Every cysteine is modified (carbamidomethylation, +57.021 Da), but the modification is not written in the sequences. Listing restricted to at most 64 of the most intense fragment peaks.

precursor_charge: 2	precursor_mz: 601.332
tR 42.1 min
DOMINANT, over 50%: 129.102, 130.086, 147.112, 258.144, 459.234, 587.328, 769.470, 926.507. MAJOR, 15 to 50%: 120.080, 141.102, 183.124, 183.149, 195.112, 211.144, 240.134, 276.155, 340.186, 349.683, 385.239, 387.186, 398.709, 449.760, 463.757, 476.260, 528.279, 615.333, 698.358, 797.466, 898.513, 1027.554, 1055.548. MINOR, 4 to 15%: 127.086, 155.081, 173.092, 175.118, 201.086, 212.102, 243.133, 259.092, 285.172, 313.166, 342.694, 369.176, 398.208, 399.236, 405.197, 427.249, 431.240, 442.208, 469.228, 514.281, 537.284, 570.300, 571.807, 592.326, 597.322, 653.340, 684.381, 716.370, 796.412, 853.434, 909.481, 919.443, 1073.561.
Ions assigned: 120.080: immonium F, 129.102: y1-H2O+, 130.086: y1-NH3+, 147.112: y1+, 183.124: b1+, 183.149: int(PL-CO), 211.144: int(PL), 243.133: int(LE), 258.144: y2-H2O+, 259.092: int(EE), 276.155: y2+, 313.166: b2-NH3+, 340.186: int(PLE), 342.694: b5++, 387.186: y3-H2O+, 399.236: b6++, 405.197: y3+, 431.240: a3+, 442.208: b3-NH3+, 459.234: b3+, 463.757: b7++, 469.228: int(PLEE), 528.279: b8++, 570.300: b4-NH3+, 587.328: b4+, 592.326: prec-H2O++, 597.322: y5-H2O+, 615.333: y5+, 684.381: b5+, 769.470: a6+, 797.466: b6+, 898.513: a7+, 909.481: b7-NH3+, 926.507: b7+, 1027.554: a8+, 1055.548: b8+
Match: [Delta:H(2)C(2)]-RFEKPLEEK (prob. 90%)
Modified residues: an acetaldehyde adduct on the N-terminus
Theoretical neutral mass: 1200.6503 Da
Explained intensity: 70%
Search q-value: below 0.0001
Source protein: SERPINE1 mRNA-binding protein 1 (SERBP1, Q8NC51)
Protein's organism: Homo sapiens
Stretches of unproven order: F2-E3

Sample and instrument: The biological material was derived from Homo sapiens. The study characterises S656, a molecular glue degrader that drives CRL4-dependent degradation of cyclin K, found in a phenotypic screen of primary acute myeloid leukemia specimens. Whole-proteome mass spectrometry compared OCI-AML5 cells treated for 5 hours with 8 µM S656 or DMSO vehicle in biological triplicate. Sample details: strain: OCI-AML5; material: cells. Enzymatic digestion was performed using trypsin. MS2 spectra: HCD, acquired on Q Exactive HF.